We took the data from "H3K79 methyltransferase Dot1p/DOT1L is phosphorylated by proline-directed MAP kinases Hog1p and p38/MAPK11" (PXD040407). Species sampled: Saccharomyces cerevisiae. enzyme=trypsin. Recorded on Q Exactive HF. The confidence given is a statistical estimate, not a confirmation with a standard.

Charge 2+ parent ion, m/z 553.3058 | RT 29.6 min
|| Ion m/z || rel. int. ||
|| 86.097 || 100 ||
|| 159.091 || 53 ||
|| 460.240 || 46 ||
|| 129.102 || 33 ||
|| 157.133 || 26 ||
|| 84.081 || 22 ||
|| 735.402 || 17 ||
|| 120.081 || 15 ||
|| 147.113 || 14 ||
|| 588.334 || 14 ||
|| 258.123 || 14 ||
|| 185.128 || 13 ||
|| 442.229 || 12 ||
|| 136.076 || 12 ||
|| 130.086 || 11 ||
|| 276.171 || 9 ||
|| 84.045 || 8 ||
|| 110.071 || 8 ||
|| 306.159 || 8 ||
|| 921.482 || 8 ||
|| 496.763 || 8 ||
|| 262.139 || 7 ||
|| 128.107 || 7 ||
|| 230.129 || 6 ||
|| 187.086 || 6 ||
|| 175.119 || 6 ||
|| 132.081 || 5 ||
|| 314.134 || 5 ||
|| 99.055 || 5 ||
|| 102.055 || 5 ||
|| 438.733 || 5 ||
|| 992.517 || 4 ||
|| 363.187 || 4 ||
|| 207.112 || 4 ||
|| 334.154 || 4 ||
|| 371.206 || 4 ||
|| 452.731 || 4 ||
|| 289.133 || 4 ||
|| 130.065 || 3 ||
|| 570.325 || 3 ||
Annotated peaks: y1 +K (147.11) | y2 +D (262.14) | y3 +T (363.19) | y4 +P (460.24) | y5 +K (588.33) | y6 +F (735.40) | y7 +W (921.48) | y8 +A (992.52) | y8^2 (496.76) | b2 +IA (185.13) | b3 +W (371.21) | y1-H2O (129.10) | y1-NH3 (130.09) | y4-H2O (442.23) | y5-H2O (570.33) | y7-NH3^2 (452.73) | a2 (157.13) | int AW-CO (230.13) | int AW (258.12) | int FK (276.17) | int WF-CO (306.16) | int PTD (314.13) | int WF (334.15) | K-NH3 immonium (84.08) | L/I immonium (86.10) | F immonium (120.08) | W immonium (159.09)
Match: IAWFKPTDK (confidence 99%)
Modified residues: none; Calculated monoisotopic mass: 1104.5968 Da; Bond coverage: 8 of 8; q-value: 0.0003; Protein: Protein SSD1 (SSD1, P24276); Protein positions: 581-589; Observed mass: 1104.597 Da; Residues the ladder does not order: none